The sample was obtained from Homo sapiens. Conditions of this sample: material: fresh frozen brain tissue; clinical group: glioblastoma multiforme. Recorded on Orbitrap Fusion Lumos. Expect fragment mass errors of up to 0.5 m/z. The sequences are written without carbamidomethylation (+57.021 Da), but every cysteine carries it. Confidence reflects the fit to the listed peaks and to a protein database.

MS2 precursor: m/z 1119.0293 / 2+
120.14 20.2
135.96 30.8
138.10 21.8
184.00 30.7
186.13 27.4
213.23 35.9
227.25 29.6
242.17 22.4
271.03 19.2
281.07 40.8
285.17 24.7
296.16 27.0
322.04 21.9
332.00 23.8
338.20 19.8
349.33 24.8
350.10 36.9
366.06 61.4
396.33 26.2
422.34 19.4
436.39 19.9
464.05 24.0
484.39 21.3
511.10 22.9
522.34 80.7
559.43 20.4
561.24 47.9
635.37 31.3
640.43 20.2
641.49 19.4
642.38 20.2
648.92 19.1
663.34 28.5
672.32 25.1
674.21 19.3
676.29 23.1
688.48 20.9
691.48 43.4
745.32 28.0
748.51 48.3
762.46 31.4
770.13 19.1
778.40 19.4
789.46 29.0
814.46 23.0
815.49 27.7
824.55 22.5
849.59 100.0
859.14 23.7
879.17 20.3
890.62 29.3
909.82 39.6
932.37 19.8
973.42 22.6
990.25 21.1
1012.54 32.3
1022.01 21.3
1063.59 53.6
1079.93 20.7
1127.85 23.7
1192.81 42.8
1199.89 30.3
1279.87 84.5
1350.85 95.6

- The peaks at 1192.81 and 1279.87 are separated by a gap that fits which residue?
  Measured gap 87.06 versus residue mass 87.03: a match to serine (S).

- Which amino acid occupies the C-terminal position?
  That is arginine (R).

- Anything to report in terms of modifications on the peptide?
  Yes, it carries phosphorylation on S1 and phosphorylation on S3.

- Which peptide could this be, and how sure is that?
  S(ph)LS(ph)NPDIASETLTLLSFLR
P(correct): 99%

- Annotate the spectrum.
  120.14 (immonium F); 281.07 (b2); 350.10 (b3-98); 464.05 (b4-98); 522.34 (y4); 561.24 (b5-98); 635.37 (y5); 640.43 (y11^2+); 642.38 (b5-17); 676.29 (b6-98); 748.51 (y6); 789.46 (b7-98); 849.59 (y7); 1063.59 (y9); 1192.81 (y10); 1279.87 (y11); 1350.85 (y12)

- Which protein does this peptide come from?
  Rho guanine nucleotide exchange factor 17 (ARHGEF17, Q96PE2), residues 461 to 479.